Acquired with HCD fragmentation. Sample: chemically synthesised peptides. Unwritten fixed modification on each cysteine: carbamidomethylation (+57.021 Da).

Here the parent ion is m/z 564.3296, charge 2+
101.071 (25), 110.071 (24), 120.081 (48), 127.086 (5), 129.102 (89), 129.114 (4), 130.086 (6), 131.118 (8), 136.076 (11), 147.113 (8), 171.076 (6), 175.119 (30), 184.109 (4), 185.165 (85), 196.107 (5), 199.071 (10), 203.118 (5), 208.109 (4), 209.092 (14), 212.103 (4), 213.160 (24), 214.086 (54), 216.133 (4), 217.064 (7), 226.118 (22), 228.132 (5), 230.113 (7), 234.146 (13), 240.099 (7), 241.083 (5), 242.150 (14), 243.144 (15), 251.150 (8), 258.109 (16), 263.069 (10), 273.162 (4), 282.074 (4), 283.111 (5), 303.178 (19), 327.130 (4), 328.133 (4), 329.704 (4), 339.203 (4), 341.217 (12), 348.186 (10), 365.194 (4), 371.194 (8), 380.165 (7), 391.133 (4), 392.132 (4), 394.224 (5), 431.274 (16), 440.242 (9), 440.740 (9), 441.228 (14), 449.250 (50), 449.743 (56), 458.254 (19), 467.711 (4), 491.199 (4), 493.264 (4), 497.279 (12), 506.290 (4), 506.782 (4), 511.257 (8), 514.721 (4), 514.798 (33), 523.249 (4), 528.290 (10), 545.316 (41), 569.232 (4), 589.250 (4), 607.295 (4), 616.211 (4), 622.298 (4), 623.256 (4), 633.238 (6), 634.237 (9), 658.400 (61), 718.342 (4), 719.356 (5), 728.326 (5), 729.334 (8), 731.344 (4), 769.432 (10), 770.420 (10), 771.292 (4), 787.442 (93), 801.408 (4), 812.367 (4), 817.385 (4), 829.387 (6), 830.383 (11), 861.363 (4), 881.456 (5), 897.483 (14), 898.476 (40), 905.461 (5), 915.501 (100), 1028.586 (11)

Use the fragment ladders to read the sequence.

Precursor (2+) at m/z 564.3296: neutral mass 1126.645 Da.

Beginning at water plus a proton (19.018), read the y ions from the C-terminus:
y1 175.119: +156.101 = R
y2 303.178: +128.059 = Q
y3 431.274: +128.096 = K
y4 545.316: +114.042 = N
y5 658.400: +113.084 = L/I
y6 787.442: +129.042 = E
y7 915.501: +128.059 = Q
y8 1028.586: +113.085 = L/I
Subtract the last y ion from the whole peptide (MH+): 99.07 = V

The b series goes from the N-terminus, and its starting value is a proton (1.007):
b2 213.160: +212.153 = possibly L/I + V
b3 341.217: +128.057 = Q

The matched sequence, VLQELNKQR, has a theoretical mass of 1126.646 Da. Note that the steps do not separate L from I.

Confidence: almost certain
Fragment annotation: Q immonium (101.071) | R immonium (129.114) | y1 (175.119) | a2 (185.165) | b2 (213.160) | int LN (228.132) | int QE-CO (230.113) | int QE-H2O (240.099) | int LQ (242.150) | int NK (243.144) | int QE (258.109) | y4(2+) (273.162) | y2 (303.178) | y5(2+) (329.704) | b3 (341.217) | int LQE (371.194) | y6(2+) (394.224) | y3 (431.274) | y7-H2O(2+) (449.250) | y7-NH3(2+) (449.743) | y7(2+) (458.254) | y8(2+) (514.798) | y4-NH3 (528.290) | y4 (545.316) | y5 (658.400) | y6-H2O (769.432) | y6-NH3 (770.420) | y6 (787.442) | y7-H2O (897.483) | y7-NH3 (898.476) | y7 (915.501) | y8 (1028.586)